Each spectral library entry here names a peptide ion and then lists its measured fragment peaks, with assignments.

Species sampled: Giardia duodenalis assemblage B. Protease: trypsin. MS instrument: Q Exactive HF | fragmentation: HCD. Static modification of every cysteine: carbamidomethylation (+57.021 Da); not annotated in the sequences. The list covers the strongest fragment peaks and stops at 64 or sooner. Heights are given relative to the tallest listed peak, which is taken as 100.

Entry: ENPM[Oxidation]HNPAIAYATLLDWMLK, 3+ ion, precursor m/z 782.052
Mz 169.099 Int 20
Mz 169.134 Int 18
Mz 173.092 Int 18 "internal AT"
Mz 175.119 Int 39
Mz 185.129 Int 21 "internal AI"
Mz 197.129 Int 22 "internal TL-18"
Mz 201.124 Int 20
Mz 207.113 Int 45 "internal AY-28"
Mz 211.144 Int 24
Mz 215.138 Int 31 "internal TL"
Mz 216.098 Int 23 "a2"
Mz 226.082 Int 26 "b2-18"
Mz 235.109 Int 36 "internal AY"
Mz 244.094 Int 25 "b2"
Mz 260.197 Int 35 "y2"
Mz 302.116 Int 24
Mz 302.340 Int 85
Mz 318.144 Int 20
Mz 341.218 Int 18
Mz 389.188 Int 17
Mz 391.236 Int 30 "y3"
Mz 415.197 Int 27 "internal LDW"
Mz 440.192 Int 31
Mz 445.679 Int 21 "b8-17(2+)"
Mz 454.190 Int 42 "b8(2+)"
Mz 490.211 Int 17
Mz 496.201 Int 25
Mz 504.278 Int 16
Mz 514.273 Int 100
Mz 546.248 Int 53 "b10(2+)"
Mz 577.317 Int 71 "y4"
Mz 664.283 Int 16 "internal PM[Oxidation]HNPA"
Mz 681.335 Int 27
Mz 692.342 Int 43 "y5"
Mz 721.269 Int 43 "b6-18"
Mz 739.281 Int 34 "b6"
Mz 742.338 Int 26
Mz 805.424 Int 96 "y6"
Mz 835.440 Int 44
Mz 861.432 Int 22
Mz 889.362 Int 23 "b8-18"
Mz 907.365 Int 60 "b8"
Mz 918.506 Int 46 "y7"
Mz 927.463 Int 21
Mz 966.488 Int 33
Mz 990.473 Int 19
Mz 998.516 Int 21
Mz 1003.448 Int 16
Mz 1009.438 Int 17
Mz 1019.549 Int 77 "y8"
Mz 1020.511 Int 26
Mz 1021.467 Int 18
Mz 1072.564 Int 24
Mz 1090.593 Int 63 "y9"
Mz 1091.513 Int 36
Mz 1092.478 Int 19
Mz 1103.556 Int 26
Mz 1127.551 Int 16
Mz 1253.655 Int 47 "y10"
Mz 1254.623 Int 18
Mz 1314.714 Int 24
Mz 1325.695 Int 27
Mz 1361.645 Int 36
Mz 1437.756 Int 20 "y12"
Confidence in the match: 98%